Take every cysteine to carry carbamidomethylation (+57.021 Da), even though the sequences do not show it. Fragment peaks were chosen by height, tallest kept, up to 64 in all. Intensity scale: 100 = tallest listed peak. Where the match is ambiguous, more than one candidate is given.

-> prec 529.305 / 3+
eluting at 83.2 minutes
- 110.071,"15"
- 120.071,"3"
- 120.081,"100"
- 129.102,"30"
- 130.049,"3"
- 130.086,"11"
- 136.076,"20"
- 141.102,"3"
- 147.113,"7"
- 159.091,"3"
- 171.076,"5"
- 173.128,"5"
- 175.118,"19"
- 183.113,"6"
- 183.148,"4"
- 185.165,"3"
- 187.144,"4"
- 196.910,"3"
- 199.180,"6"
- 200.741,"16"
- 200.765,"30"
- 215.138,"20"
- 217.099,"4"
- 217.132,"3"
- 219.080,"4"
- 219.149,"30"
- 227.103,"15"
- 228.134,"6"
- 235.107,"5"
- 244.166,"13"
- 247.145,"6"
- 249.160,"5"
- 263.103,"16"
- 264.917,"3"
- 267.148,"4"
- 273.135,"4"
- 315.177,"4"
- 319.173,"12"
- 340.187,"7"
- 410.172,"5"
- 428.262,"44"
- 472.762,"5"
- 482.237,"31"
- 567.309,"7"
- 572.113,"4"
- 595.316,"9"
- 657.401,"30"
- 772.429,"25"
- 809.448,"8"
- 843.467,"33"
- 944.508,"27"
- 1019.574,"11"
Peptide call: LNPEIPITLLYGSR (confidence 99%)
PTMs: none; Molecular formula: C73H120N18O21; Calculated monoisotopic mass: 1584.8875 Da; Cleavages seen: 7 of 13; Species: Apis mellifera; Observed mass: 1584.893 Da; Order taken from the database: L1-N2, P3-I5, P6-I7, T8-L9, G12-S13
Marked peaks: imm. Y at 136.076, y1 at 175.118, b2 at 228.134, y3 at 319.173, y4 at 482.237, b5 at 567.309, y5 at 595.316, y7 at 809.448, y9 at 1019.574
Probably mixed in: VFFDMTADTKPVGR (3+), giving b2 at 247.145, y4 at 428.262, y6 at 657.401, y7 at 772.429, y8 at 843.467, y9 at 944.508

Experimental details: Species: Apis mellifera. The protease used was trypsin. Instrument | Q Exactive.